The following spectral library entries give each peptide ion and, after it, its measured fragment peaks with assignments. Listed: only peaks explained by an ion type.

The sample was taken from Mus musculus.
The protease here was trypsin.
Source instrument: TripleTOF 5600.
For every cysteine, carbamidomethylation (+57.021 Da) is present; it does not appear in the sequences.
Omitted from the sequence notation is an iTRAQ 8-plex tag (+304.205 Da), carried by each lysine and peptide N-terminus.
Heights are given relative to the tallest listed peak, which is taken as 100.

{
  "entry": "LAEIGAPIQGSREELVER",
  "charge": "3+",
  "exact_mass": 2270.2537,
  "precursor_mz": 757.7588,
  "mz": [175.120, 287.142, 314.176, 339.204, 386.200, 418.303, 489.332, 516.320, 590.381, 618.375, 645.356, 762.409, 774.414, 788.469, 984.565, 1185.577],
  "intensity": [100, 10, 11, 12, 10, 28, 27, 24, 15, 50, 12, 10, 11, 12, 18, 21],
  "annotation": ["y1", "y2-NH3", "y5-H2O^2+", "PIQ internal", "y3-NH3", "b1", "b2", "y4", "a3", "b3", "y5", "y14-NH3^2+", "y6", "b5", "b16^2+", "y10-NH3"]
}
Certainty: high, 99%

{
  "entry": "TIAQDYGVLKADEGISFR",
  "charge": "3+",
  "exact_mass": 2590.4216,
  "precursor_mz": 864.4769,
  "mz": [136.076, 158.095, 175.118, 305.210, 315.130, 406.252, 501.336, 519.335, 522.305, 579.319, 590.370, 690.364, 708.361, 718.431, 805.394, 823.391, 833.459, 879.999, 894.435, 1053.538, 1152.602, 1265.701, 1326.723, 1439.808, 1874.013],
  "intensity": [23, 20, 28, 21, 18, 33, 30, 28, 18, 26, 26, 23, 100, 20, 13, 14, 43, 18, 41, 58, 20, 22, 24, 14, 16],
  "annotation": ["immonium Y", "y1-NH3", "y1", "whole tag", "AQD internal", "b1", "b2-H2O", "b2", "y4", "y5", "b3", "y6-H2O", "y6", "b4", "y7-H2O", "y7", "b5", "y13^2+", "y8", "b7", "b8", "b9", "y9", "y10", "y14"]
}
Certainty: high, 99%

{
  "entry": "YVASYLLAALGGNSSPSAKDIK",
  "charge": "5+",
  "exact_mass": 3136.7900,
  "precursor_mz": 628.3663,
  "mz": [136.078, 185.130, 440.280, 451.316, 468.276, 539.343, 564.394, 567.340, 635.395, 638.393, 679.415, 707.402, 725.407, 870.465, 888.478, 1001.556, 1182.759, 1366.833, 1711.980],
  "intensity": [100, 24, 21, 52, 71, 18, 21, 62, 14, 23, 12, 83, 52, 50, 93, 18, 11, 60, 11],
  "annotation": ["immonium Y", "LA internal", "a1", "y1", "b1", "a2", "y2", "b2", "y6^2+", "b3", "y3", "b4-H2O", "b4", "b5-H2O", "b5", "b6", "y5", "y7", "y11"]
}
Certainty: high, 99%

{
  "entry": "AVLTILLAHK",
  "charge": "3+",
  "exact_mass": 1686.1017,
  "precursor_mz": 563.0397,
  "mz": [110.069, 181.109, 209.104, 215.139, 376.246, 447.320, 451.311, 475.320, 560.400, 588.375, 588.399, 659.415, 671.451, 689.450, 772.502, 784.532, 802.529, 885.581, 915.615, 1028.719],
  "intensity": [65, 12, 22, 14, 88, 19, 100, 90, 16, 41, 72, 33, 64, 68, 30, 32, 44, 16, 12, 18],
  "annotation": ["immonium H", "AH-CO internal", "AH internal", "LT internal", "b1", "a2", "y1", "b2", "a3", "y2", "b3", "y3", "b4-H2O", "b4", "y4", "b5-H2O", "b5", "y5", "b6", "b7"]
}
Certainty: high, 99%